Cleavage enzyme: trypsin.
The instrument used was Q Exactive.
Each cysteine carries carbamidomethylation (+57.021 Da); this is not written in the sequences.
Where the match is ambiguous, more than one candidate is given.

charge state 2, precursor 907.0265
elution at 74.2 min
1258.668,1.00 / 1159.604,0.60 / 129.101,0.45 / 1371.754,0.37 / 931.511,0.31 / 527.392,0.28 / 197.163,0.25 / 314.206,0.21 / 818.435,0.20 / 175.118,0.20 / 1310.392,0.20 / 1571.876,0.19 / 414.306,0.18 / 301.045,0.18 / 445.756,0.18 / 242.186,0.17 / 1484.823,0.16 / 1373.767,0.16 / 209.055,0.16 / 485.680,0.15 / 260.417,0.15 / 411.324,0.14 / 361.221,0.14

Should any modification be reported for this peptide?
No modifications to list.

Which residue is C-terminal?
Arginine [R].

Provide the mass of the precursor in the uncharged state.
The calculation (m/z − 1.00728) × 2 returns 1812.038 Da.

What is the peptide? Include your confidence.
KLSLIVNNLQSLESVR
Chance of being right: 99%

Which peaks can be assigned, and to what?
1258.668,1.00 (y11) / 1159.604,0.60 (y10) / 129.101,0.45 (?) / 1371.754,0.37 (y12) / 931.511,0.31 (y8) / 527.392,0.28 (?) / 197.163,0.25 (?) / 314.206,0.21 (internal-LSL) / 818.435,0.20 (y7) / 175.118,0.20 (y1) / 1310.392,0.20 (?) / 1571.876,0.19 (y14) / 414.306,0.18 (?) / 301.045,0.18 (?) / 445.756,0.18 (?) / 242.186,0.17 (b2) / 1484.823,0.16 (y13) / 1373.767,0.16 (?) / 209.055,0.16 (?) / 485.680,0.15 (?) / 260.417,0.15 (?) / 411.324,0.14 (?) / 361.221,0.14 (y3)

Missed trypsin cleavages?
1; cleavage was missed after K1.

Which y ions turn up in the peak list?
y1, y3, y7, y8, y10, y11, y12, y13 and y14.

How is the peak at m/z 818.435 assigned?
The peak at m/z 818.435 is assigned to y7, which represents the last 7 residues (QSLESVR), charge 1+.